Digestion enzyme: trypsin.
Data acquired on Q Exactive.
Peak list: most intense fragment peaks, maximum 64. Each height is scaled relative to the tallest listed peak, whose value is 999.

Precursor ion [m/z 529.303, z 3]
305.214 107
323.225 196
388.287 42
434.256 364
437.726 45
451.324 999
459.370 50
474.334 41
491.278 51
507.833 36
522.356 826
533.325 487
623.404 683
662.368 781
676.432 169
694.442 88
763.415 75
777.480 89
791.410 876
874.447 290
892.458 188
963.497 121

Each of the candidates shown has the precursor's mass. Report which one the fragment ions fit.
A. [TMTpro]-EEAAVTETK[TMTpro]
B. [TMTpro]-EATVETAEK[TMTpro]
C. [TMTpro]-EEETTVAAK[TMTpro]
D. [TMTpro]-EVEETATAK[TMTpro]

It's D: [TMTpro]-EVEETATAK[TMTpro]. b and y ions matched in the spectrum: 2 for A, 2 for B, 3 for C and 10 for D.

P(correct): 0.99
Labelled peaks: tag ion 305.214, b1 434.256, y1 451.324, y2 522.356, b2 533.325, y3 623.404, b3 662.368, y4-H2O 676.432, y4 694.442, a4 763.415, y5-H2O 777.480, b4 791.410, b5-H2O 874.447, b5 892.458, b6 963.497